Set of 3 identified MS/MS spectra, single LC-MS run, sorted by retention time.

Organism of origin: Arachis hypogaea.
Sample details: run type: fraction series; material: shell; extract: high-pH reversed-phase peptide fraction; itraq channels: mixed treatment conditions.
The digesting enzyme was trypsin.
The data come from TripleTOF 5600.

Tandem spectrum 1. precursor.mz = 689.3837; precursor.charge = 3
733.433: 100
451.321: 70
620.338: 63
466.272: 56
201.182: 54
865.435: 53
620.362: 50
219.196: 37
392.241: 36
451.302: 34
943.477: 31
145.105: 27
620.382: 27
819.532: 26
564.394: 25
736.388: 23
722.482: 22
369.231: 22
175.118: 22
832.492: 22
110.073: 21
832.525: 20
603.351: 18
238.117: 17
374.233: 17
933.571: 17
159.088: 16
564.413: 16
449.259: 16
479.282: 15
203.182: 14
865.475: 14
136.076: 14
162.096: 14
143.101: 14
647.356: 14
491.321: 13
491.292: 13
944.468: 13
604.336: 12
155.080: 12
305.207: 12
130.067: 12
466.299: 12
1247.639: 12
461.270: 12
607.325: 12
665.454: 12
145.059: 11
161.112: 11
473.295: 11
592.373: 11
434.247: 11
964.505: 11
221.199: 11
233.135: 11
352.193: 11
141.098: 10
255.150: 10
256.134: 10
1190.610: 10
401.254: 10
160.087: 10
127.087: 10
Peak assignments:
392.241	b1
401.254	y5-H2O++
451.321	y1
473.295	b2-H2O
491.321	b2
564.394	y2
620.362	b3
665.454	y3
722.482	y4
733.433	b4
819.532	y5
832.492	b5
933.571	y7
1190.610	b9
1247.639	b10
Candidate sequences: {"[iTRAQ8plex]-SVEIVEGN[Deamidated]GGPGTIK[iTRAQ8plex]": 0.95}
Mods: an iTRAQ 8-plex tag on the N-terminus, deamidation on N8 and an iTRAQ 8-plex tag on K15
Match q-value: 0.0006
Observed mass: 2065.129 Da
Residues whose order the peaks leave open: E6-N8

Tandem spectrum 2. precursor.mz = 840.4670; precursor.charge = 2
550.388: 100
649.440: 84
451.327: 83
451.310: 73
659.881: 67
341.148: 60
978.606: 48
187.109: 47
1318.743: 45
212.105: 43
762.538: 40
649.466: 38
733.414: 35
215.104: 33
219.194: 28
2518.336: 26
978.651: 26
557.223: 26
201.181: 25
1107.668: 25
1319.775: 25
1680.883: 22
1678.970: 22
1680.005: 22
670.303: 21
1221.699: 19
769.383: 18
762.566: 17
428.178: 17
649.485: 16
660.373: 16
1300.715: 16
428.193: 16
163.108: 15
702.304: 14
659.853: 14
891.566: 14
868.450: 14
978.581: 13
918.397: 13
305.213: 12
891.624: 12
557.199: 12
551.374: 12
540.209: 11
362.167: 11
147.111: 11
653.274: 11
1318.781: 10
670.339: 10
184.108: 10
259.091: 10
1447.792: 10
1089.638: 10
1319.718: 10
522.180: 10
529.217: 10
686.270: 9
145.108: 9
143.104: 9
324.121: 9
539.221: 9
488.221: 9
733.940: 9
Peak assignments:
187.109	a2
215.104	b2
305.213	tag ion
341.148	internal PNE
362.167	b3
428.178	internal PNES
451.310	y1
550.388	y2
557.223	internal PNESE
649.466	y3
659.881	y9++
670.303	internal PNESEI
702.304	b6
733.414	y10++
762.538	y4
891.566	y5
918.397	b8
978.606	y6
1089.638	y7-H2O
1107.668	y7
1221.699	y8
1318.743	y9
1447.792	y10-H2O
Candidate sequences: {"DVFPNESEIVVK[iTRAQ8plex]": 0.99}
Mods: an iTRAQ 8-plex tag on K12
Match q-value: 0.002
Observed mass: 1678.919 Da
Residues whose order the peaks leave open: D1-V2

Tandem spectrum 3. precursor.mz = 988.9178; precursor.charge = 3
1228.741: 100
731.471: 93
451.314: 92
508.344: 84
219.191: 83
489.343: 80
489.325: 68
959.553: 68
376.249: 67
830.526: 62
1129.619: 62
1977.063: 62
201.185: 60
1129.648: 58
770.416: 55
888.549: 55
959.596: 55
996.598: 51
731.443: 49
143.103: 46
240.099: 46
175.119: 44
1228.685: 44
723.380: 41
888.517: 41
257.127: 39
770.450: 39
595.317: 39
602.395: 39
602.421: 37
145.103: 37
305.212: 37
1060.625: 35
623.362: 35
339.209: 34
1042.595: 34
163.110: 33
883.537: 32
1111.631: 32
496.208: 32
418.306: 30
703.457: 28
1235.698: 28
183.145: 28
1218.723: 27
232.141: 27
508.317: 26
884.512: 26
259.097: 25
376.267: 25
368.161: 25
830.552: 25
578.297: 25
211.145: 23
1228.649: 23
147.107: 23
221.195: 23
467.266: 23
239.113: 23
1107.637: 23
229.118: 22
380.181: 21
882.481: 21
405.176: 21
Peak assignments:
305.212	tag ion
376.249	b1
451.314	y1
489.325	b2
508.344	y2
595.317	internal PIQQQ
602.421	b3
623.362	y3
723.380	internal PIQQQQ
731.471	b4
770.450	y4
830.526	b5
959.553	b6
996.598	y6
1042.595	b7-H2O
1060.625	b7
1107.637	y7-NH3
1129.648	b8-H2O
1228.685	b9-H2O
1235.698	y8-NH3
Candidate sequences: {"[iTRAQ8plex]-ALLEVETSVPIQQQQLLFN[Deamidated]GK[iTRAQ8plex]": 0.85}
Mods: an iTRAQ 8-plex tag on the N-terminus, deamidation on N19 and an iTRAQ 8-plex tag on K21
Observed mass: 2963.732 Da
Residues whose order the peaks leave open: S8-Q15